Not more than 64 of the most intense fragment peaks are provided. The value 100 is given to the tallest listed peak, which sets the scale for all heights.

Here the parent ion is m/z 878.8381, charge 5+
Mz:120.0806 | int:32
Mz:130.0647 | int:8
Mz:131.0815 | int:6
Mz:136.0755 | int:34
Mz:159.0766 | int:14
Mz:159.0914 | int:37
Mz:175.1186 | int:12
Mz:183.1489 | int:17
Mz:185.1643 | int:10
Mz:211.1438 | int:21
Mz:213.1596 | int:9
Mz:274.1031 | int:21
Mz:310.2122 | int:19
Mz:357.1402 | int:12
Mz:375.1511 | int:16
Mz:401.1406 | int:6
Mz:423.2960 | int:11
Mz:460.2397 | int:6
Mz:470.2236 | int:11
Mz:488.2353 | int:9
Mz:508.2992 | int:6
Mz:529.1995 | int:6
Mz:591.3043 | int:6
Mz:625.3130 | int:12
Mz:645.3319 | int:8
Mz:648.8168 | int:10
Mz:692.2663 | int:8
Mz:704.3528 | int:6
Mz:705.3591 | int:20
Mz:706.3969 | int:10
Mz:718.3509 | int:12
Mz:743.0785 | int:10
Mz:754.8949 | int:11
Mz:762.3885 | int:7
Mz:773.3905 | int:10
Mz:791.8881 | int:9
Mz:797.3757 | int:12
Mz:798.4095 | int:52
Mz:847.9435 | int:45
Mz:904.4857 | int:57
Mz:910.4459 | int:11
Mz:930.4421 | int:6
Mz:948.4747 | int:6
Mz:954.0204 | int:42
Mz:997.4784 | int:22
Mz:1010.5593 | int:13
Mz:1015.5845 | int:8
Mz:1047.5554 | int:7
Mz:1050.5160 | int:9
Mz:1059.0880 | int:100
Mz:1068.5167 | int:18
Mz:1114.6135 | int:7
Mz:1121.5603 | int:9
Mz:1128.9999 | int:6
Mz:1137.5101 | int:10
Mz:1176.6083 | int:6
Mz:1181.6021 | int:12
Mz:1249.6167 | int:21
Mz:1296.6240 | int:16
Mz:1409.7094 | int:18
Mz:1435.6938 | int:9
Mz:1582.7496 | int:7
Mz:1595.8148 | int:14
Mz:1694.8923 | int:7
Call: TGDTIATHPGVAQWFYNDGNQPLVIVSVLDLASHQNQLDR
Match confidence: 99%
Mods: none
Chemical formula: C194H297N55O62
Calculated mass: 4389.1778 Da
Error: -5.4 ppm
Matched intensity: 92%
Cleavages seen: 27 of 39
Observed mass: 4389.154 Da
Peak identities: 120.08 [immonium F] | 131.08 [a2] | 136.08 [immonium Y] | 159.08 [b2] | 159.09 [immonium W] | 175.12 [y1] | 183.15 [int. PL-CO] | 185.16 [int. LV-CO] | 211.14 [int. PL] | 213.16 [int. LV] | 274.10 [b3] | 310.21 [int. PLV] | 357.14 [b4-H2O] | 375.15 [b4] | 401.14 [int. NDGN] | 423.30 [int. PLVI] | 460.24 [a5] | 470.22 [b5-H2O] | 488.24 [b5] | 591.30 [y10 2+] | 625.31 [b13 2+] | 645.33 [y5] | 648.82 [y11 2+] | 705.36 [y12 2+] | 706.40 [y19 3+] | 718.35 [b14 2+] | 754.89 [y13 2+] | 773.39 [y6] | 791.89 [b15 2+] | 797.38 [b8] | 798.41 [y14 2+] | 847.94 [y15 2+] | 904.49 [y16 2+] | 910.45 [y7] | 930.44 [b17 2+] | 954.02 [y17 2+] | 997.48 [y8] | 1010.56 [y18 2+] | 1050.52 [b11] | 1059.09 [y19 2+] | 1068.52 [y9] | 1114.61 [y20-NH3 2+] | 1121.56 [b12] | 1129.00 [b21-NH3 2+] | 1137.51 [b21 2+] | 1181.60 [y10] | 1249.62 [b13] | 1296.62 [y11] | 1409.71 [y12] | 1435.69 [b14] | 1582.75 [b15] | 1595.81 [y14] | 1694.89 [y15]

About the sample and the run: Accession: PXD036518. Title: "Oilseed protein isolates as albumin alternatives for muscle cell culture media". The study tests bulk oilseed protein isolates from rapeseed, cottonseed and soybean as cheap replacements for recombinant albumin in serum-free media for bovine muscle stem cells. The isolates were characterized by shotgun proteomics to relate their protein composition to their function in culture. Peptides were generated by digestion with trypsin. Setup: Orbitrap Exploris 480, HCD.